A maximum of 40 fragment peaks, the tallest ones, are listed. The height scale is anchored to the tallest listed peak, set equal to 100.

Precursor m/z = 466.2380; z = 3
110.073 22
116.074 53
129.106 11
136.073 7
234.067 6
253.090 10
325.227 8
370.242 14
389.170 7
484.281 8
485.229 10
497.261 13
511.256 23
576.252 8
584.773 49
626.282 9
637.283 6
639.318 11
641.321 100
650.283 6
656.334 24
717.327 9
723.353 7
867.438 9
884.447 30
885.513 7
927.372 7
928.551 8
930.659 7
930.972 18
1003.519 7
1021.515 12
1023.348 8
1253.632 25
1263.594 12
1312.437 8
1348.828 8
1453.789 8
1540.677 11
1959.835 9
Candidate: KLQNGDLDHM(+15.99)IP, almost certain, 99%
Molecular formula: C59H97N17O20S | Monoisotopic mass: 1395.6816 Da | Mass error: +7.5 ppm | Intensity explained: 66% | Bond coverage: 7 of 11 | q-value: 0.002 | Residues whose order the peaks leave open: K1-Q3, G5-D6, L7-D8
Peak labels: 116.074 y(1), 370.242 b(3), 484.281 b(4), 656.334 b(6), 884.447 b(8), 1021.515 b(9), 511.256 b(9)^2, 584.773 b(10)^2, 641.321 b(11)^2, 723.353 y(6)-H2O, 626.282 y(11)-NH3^2, 639.318 b(6)-NH3, 867.438 b(8)-NH3, 1003.519 b(9)-H2O, 576.252 b(10)-NH3^2, 1263.594 b(11)-H2O, 253.090 internal-DH, 110.073 Imm-H

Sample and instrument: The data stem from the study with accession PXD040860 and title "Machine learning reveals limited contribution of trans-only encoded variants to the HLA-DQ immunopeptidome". The material is from Homo sapiens. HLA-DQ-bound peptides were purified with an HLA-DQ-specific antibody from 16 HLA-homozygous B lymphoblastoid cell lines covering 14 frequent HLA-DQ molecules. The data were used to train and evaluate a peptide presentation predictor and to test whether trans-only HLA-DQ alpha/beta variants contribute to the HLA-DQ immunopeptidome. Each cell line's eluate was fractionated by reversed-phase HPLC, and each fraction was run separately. Conditions of this sample: run type: fraction series; strain: IHW09063; material: HLA-homozygous B lymphoblastoid cells; medium: RPMI with 15% fetal bovine serum and sodium pyruvate; extract: HLA-DQ-bound peptides (SPVL3 antibody affinity eluate); fraction: RP-HPLC fraction 21. Protease treatment was omitted before the peptides were measured. The peptides were measured on TripleTOF 5600.